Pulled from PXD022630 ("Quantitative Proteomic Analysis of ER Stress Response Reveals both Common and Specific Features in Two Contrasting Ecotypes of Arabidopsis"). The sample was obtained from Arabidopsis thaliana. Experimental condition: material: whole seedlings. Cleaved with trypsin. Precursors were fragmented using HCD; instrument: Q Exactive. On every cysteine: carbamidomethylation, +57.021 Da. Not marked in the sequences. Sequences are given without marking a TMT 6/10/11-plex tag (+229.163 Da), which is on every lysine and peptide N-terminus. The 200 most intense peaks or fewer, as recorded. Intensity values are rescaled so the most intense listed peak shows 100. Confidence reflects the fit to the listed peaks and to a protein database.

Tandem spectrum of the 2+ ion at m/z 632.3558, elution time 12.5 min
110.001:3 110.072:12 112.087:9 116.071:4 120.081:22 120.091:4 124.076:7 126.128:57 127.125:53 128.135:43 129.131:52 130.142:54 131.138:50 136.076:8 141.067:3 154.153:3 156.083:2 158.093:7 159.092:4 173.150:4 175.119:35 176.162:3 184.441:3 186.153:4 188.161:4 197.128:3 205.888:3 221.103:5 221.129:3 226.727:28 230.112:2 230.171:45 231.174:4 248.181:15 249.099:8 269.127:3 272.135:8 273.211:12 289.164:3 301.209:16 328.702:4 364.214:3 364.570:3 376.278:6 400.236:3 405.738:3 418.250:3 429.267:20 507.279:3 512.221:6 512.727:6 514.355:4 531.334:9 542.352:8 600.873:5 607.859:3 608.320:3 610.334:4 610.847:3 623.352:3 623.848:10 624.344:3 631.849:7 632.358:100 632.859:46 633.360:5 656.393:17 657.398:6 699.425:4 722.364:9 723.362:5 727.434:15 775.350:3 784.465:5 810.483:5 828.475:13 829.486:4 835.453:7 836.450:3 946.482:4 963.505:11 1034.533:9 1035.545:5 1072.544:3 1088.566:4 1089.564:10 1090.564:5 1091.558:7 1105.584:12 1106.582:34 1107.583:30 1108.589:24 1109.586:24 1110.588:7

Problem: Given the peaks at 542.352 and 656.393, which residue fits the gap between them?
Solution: Observed 114.041, residue mass 114.043, matched to asparagine (N).

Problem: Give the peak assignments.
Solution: imm. R-NH3 112.087, imm. F 120.081, reporter 126.128, reporter 127.125, reporter 128.135, reporter 129.131, reporter 130.142, reporter 131.138, y1-NH3+ 158.093, y1+ 175.119, cleaved tag 230.171, cleaved tag M+1 231.174, y2-NH3+ 272.135, a1+ 273.211, y2+ 289.164, b1+ 301.209, b2+ 429.267, a3+ 514.355, b3+ 542.352, y5+ 608.320, precursor-H2O++ 623.352, precursor-NH3++ 623.848, precursor-NH3++ M+1 624.344, precursor++ 632.358, precursor++ M+1 632.859, precursor++ M+2 633.360, b4+ 656.393, b4+ M+1 657.398, y6+ 722.364, y6+ M+1 723.362, b5+ 727.434, b6+ 828.475, b6+ M+1 829.486, y7+ 835.453, y7+ M+1 836.450, y8-NH3+ 946.482, y8+ 963.505

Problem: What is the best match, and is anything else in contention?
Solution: AQINATFNR, high, 90%

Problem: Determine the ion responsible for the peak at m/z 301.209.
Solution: m/z 301.209 is identified as b1+, representing the first residue (A), charge 1+.

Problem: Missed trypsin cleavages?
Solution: None.